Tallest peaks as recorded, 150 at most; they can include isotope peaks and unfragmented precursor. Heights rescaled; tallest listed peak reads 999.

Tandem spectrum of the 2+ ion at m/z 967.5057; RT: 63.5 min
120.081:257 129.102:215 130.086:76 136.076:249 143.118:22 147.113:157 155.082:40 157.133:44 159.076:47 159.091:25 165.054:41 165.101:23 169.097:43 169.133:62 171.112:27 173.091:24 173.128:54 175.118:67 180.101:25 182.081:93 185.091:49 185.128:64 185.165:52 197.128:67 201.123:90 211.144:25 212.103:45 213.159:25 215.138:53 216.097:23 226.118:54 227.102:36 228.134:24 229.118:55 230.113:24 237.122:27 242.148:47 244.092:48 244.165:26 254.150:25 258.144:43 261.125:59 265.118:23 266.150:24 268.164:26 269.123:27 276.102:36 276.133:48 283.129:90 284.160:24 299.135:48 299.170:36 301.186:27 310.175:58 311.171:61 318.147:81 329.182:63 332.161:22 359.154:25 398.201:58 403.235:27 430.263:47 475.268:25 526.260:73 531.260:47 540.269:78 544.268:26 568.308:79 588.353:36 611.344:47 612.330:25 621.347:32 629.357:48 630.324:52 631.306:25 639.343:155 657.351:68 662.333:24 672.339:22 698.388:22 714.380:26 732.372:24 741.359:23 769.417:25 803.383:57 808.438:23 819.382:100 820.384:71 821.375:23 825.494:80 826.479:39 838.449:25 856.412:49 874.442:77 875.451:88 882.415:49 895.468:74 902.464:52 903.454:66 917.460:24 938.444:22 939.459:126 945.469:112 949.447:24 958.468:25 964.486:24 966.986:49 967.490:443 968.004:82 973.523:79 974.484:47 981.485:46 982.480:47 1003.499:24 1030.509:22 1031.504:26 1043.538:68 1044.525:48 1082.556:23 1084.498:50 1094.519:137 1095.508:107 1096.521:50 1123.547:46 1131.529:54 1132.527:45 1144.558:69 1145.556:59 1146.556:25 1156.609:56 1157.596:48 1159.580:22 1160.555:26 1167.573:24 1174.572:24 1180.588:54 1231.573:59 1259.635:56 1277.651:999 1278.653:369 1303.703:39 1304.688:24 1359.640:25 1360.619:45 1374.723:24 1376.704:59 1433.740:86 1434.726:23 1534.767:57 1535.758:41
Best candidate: LGASATGVPGEVSGYLAAWK - very high, 99%
Modifications: none
Elemental formula: C88H136N22O27
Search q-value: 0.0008
Residues whose order the peaks leave open: L1-G2, G10-V12, G14-Y15, A17-W19
Annotated peaks: 129.102 -> y1-H2O | 130.086 -> y1-NH3 | 136.076 -> immonium Y | 143.118 -> a2 | 147.113 -> y1 | 159.091 -> immonium W | 171.112 -> b2 | 212.103 -> int. ASA-H2O | 216.097 -> int. GAS | 230.113 -> int. ASA | 242.148 -> b3 | 254.150 -> int. GVP | 258.144 -> int. TGV | 301.186 -> a4 | 311.171 -> b4-H2O | 329.182 -> b4 | 475.268 -> y4 | 540.269 -> b7-H2O | 588.353 -> y5 | 629.357 -> a8 | 630.324 -> y12-H2O^2 | 639.343 -> y12^2 | 657.351 -> b8 | 808.438 -> y7 | 895.468 -> y8 | 902.464 -> y19-NH3^2 | 1180.588 -> y11 | 1259.635 -> y12-H2O | 1277.651 -> y12 | 1278.653 -> y12 M+1 | 1376.704 -> y13 | 1433.740 -> y14 | 1534.767 -> y15 | 1535.758 -> y15 M+1

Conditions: Peptides were produced with trypsin as the protease. Fragmentation: HCD.